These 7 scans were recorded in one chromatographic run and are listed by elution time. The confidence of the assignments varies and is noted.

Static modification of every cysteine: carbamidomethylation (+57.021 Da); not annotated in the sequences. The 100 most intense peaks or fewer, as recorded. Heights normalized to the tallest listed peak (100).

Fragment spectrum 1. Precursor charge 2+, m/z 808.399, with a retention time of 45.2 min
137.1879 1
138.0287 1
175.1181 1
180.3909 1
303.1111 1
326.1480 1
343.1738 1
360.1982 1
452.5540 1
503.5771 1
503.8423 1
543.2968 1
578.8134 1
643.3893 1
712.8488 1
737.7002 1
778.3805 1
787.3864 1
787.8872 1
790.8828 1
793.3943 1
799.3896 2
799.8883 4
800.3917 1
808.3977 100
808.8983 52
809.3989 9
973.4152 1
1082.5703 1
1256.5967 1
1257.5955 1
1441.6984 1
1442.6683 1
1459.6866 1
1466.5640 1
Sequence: unidentified

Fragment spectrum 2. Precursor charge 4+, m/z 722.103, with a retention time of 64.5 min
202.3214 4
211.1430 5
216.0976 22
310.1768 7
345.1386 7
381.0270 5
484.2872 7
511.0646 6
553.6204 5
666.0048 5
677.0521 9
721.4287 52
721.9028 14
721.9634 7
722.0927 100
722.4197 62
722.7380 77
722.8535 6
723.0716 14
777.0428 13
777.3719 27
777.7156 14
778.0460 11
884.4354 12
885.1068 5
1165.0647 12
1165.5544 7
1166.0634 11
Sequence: no peptide assigned

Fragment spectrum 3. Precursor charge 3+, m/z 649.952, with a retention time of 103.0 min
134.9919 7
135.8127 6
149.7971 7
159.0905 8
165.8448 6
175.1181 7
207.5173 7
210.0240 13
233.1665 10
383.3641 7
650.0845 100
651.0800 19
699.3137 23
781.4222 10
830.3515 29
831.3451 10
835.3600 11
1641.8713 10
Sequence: MKASSSENPWMTEYMR (0.90)
Mods: none
Formula: C82H126N22O27S3
Monoisotopic mass: 1946.8325 Da
Bond coverage: 4 of 15
Fragment annotation:
| m/z | ion |
|---|---|
| 175.12 | y1 |
| 699.31 | y5 |
| 830.35 | y6 |
| 835.36 | b8 |
| 159.09 | immonium W |

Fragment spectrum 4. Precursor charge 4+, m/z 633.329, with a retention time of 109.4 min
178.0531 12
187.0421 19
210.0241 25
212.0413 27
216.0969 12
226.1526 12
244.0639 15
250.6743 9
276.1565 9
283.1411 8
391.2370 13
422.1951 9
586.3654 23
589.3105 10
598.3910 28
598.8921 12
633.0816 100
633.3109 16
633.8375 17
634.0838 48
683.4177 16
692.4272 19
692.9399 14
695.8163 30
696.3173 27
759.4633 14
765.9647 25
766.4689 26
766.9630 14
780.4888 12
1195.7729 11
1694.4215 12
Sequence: unidentified

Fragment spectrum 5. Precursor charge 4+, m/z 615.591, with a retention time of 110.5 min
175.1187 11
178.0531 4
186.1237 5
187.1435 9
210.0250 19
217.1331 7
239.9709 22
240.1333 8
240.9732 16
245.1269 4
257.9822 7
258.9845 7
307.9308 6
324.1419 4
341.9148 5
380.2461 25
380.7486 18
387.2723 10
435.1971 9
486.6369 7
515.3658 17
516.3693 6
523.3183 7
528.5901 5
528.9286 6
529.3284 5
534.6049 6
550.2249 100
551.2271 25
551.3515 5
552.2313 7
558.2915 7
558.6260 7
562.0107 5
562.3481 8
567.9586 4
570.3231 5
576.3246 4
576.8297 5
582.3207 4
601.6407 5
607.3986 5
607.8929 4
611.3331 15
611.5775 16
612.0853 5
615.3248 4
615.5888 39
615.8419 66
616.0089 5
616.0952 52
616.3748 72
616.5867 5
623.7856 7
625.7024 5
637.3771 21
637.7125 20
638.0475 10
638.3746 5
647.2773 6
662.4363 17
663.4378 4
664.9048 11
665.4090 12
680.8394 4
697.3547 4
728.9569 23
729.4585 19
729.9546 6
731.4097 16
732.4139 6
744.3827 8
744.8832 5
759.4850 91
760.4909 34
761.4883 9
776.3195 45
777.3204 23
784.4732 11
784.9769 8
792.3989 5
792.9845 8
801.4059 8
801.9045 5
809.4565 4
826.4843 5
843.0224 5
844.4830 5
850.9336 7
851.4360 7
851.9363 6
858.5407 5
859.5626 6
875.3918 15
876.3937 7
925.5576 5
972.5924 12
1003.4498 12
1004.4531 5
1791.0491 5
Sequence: not identified

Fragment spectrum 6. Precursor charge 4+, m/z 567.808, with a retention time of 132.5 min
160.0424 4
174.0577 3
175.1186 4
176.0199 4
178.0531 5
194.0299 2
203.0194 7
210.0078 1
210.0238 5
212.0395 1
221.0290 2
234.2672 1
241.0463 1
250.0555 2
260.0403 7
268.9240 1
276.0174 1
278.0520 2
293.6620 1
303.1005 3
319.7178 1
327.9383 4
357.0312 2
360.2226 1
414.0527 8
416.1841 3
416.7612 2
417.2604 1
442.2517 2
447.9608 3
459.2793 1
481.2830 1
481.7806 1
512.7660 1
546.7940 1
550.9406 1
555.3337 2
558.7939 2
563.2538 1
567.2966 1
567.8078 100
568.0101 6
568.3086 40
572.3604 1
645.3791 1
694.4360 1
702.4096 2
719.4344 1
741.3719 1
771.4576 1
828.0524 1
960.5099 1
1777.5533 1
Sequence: not identified

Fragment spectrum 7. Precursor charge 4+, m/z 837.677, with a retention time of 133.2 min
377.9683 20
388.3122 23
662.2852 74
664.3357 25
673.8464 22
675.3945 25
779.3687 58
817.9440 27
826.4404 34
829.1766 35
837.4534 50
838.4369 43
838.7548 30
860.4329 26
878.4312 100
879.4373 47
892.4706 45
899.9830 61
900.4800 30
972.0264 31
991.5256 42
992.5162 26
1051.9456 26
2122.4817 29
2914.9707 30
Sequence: none found

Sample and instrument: The study's record names Homo sapiens and Mus musculus. Proteolysis: trypsin. Tandem mass spectra were obtained on Q Exactive.